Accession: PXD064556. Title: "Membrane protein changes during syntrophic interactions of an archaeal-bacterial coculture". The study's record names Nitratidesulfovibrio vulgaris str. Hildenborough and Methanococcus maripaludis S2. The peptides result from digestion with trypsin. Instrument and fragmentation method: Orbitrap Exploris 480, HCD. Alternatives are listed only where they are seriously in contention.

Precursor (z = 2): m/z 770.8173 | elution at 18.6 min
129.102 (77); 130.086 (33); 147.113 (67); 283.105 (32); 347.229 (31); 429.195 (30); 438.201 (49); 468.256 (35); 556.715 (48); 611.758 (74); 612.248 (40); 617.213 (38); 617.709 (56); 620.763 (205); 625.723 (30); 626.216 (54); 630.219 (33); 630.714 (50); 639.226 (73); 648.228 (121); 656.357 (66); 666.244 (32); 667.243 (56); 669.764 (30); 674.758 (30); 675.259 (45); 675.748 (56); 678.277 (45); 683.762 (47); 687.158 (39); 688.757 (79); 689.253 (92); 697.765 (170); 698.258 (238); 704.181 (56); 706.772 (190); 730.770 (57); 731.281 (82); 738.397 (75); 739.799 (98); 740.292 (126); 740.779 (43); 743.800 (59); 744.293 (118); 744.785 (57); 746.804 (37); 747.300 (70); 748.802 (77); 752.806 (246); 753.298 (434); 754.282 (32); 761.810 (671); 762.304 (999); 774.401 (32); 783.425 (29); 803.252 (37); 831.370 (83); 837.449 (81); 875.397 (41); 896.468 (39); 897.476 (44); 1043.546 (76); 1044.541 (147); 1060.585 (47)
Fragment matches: 147.11 (y1 +K) | 347.23 (y3 +TV) | 837.45 (y8) | 620.76 (y11^2 +SYD(ca)) | 678.28 (y12^2 +D) | 704.18 (b6) | 803.25 (b7 +V) | 129.10 (y1-H2O) | 130.09 (y1-NH3) | 611.76 (y11-H2O^2) | 612.25 (y11-NH3^2) | 669.76 (y12-NH3^2) | 283.11 (b3-H2O) | 687.16 (b6-NH3) | 761.81 (precursor-H2O^2) | 762.30 (precursor-NH3^2)
Candidate: QGDSYDVGNGYTVK + a calcium ion in place of two protons (+37.947 Da) (site open), probability 0.90
Observed mass: 1539.620 Da